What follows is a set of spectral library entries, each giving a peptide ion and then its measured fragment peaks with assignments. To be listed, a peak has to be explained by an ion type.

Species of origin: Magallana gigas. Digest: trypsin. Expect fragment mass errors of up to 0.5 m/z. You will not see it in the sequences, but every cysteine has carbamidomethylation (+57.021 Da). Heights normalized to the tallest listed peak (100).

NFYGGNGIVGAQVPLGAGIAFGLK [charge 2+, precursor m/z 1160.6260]
535.39 5 y_5
630.39 12 y_6-H2O
705.51 8 y_7
806.44 9 b_8-NH3
833.62 10 y_9
904.47 5 b_9-H2O
905.54 11 b_9-NH3
906.53 6 b_9-NH3 13C
922.52 5 b_9
948.72 8 y_21 2+
1030.41 13 y_22 2+
1033.47 7 b_11-NH3
1043.66 100 y_11
1044.68 48 y_11 13C
1050.38 5 b_11
1142.71 32 y_12
1143.68 20 y_12 13C
1259.61 8 b_13-H2O
1260.65 20 b_13-NH3
1261.64 13 b_13-NH3 13C
1270.72 14 y_13
1271.85 9 y_13 13C
1277.63 18 b_13
1341.89 5 y_14
1398.84 46 y_15
1399.83 39 y_15 13C
1497.90 31 y_16
1498.91 17 y_16 13C
1667.99 6 y_18
Confidence in the match: 99%

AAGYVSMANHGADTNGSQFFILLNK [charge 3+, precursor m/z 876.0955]
487.38 21 y_4
731.15 20 b_15 2+
747.48 20 y_6
867.07 17 b_18 2+
894.56 22 y_7
940.52 15 b_19 2+
1014.04 15 b_20 2+
1039.69 18 y_19 2+
1070.66 39 b_21 2+
1074.16 23 y_20-H2O 2+
1083.21 100 y_20 2+
1109.69 14 y_9
1118.18 14 b_22-H2O 2+
1127.21 21 b_22 2+
1132.76 66 y_21 2+
1166.70 16 y_10
1183.78 22 b_23 2+
Confidence in the match: 99%